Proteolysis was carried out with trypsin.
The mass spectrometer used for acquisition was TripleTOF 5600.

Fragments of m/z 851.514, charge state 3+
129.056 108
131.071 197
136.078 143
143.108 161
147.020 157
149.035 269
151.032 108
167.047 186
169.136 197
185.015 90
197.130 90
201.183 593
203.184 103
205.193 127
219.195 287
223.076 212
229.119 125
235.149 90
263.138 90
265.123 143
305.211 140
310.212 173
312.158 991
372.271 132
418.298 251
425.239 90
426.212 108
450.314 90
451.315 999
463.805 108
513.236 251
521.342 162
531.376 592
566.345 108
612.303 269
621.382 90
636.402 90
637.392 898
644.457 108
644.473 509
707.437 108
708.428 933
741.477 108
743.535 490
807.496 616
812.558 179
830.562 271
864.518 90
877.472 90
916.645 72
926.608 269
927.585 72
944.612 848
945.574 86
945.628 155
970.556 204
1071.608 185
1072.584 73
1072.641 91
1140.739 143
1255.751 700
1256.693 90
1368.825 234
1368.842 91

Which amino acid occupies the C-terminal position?
Lysine, K.

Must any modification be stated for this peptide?
Yes, modified as follows: an iTRAQ 8-plex tag on the N-terminus and an iTRAQ 8-plex tag on K17.

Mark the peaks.
451.32 → y1
708.43 → y3
637.39 → y2
944.61 → b6
1255.75 → b9
807.50 → y4
531.38 → b2
743.54 → b4
830.56 → b5
926.61 → b6-H2O
418.30 → b1
970.56 → y5
1071.61 → y6
812.56 → b5-H2O
136.08 → imm. Y
1140.74 → b8
305.21 → tag ion
229.12 → internal-DI
644.46 → b3
1368.84 → b10
425.24 → internal-PVDI
263.14 → internal-YV
927.59 → b6-NH3

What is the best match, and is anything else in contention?
(itraq8)-LLIVSNPVDILTYVAWK(itraq8)
ID confidence: 90%
Other candidates: (itraq8)-LIIVSNPVDILTYVAWK(itraq8) - 10%
The I/L forms fit the peaks equally well.

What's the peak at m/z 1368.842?
It is b10 at m/z 1368.842: the first 10 residues (LLIVSNPVDI), charge 1+.

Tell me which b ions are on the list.
b1, b2, b3, b4, b5, b6, b8, b9 and b10.